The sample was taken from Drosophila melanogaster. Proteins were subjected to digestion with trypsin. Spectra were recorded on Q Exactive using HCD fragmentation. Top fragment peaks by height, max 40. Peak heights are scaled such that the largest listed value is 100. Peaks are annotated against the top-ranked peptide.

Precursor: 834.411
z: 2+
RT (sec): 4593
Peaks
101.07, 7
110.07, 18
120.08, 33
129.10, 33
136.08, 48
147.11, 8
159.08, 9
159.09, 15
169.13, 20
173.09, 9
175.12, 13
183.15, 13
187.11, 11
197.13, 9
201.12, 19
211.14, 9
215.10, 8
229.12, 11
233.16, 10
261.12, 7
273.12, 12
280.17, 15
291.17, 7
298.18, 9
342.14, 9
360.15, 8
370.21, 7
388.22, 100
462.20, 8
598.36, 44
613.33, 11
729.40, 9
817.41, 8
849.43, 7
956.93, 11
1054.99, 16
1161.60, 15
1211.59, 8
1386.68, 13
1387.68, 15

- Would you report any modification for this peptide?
  The answer is no.

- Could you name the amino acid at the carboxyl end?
  Residue: lysine (K).

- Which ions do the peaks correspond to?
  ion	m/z
y1 +K	147.11
y3 +GS	291.17
y4 +P	388.22
y6 +PL	598.36
y7 +M	729.40
y11	1161.60
b2 +TG	159.08
b3 +N	273.12
b4 +S	360.15
y1-H2O	129.10
y4-H2O	370.21
b4-H2O	342.14
internal PL-CO	183.15
internal DL-CO	201.12
internal PL	211.14
internal DL	229.12
immonium F	120.08

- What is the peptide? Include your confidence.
  * TGNSFGFDLMPLPGSK - almost certain

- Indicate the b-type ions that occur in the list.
  b2, b3 and b4.

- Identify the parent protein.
  RecQ-like DNA helicase Blm (Blm, Q9VGI8), residues 1472 to 1487.